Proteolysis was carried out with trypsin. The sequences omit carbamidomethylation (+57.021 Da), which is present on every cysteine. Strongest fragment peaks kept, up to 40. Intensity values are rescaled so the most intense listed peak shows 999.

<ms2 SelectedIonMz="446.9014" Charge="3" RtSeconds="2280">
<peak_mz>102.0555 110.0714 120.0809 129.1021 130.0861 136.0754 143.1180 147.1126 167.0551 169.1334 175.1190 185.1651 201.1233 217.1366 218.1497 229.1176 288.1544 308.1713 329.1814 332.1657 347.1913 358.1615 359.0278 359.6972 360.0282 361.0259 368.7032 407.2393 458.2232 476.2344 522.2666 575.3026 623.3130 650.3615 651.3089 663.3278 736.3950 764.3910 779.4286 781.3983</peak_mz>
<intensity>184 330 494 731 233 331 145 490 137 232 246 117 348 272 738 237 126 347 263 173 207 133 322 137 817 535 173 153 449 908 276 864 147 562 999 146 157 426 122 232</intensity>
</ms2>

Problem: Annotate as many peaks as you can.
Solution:
immonium E	102.0555
immonium H	110.0714
y1-H2O+	129.1021
y1-NH3+	130.0861
a2+	143.1180
y1+	147.1126
y2-NH3+	201.1233
y2+	218.1497
internal VE	229.1176
y5++	288.1544
b3+	308.1713
y3-H2O+	329.1814
y3+	347.1913
internal DEL	358.1615
b4+	407.2393
y4-H2O+	458.2232
y4+	476.2344
b5+	522.2666
y5+	575.3026
a6+	623.3130
b6+	651.3089
a7+	736.3950
b7+	764.3910

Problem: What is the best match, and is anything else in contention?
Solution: GIHVDELVEEAK (99%)

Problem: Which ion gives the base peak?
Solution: m/z 651.3089 represents b6+, namely the first 6 residues (GIHVDE), charge 1+.

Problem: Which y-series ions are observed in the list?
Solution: y1, y2, y3, y4 and y5.

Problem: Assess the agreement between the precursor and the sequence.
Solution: We calculate m/z 446.9015, so the error is -0.2 ppm.

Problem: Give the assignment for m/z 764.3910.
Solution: The identity of the m/z 764.3910 peak is b7+: the first 7 residues (GIHVDEL), charge 1+.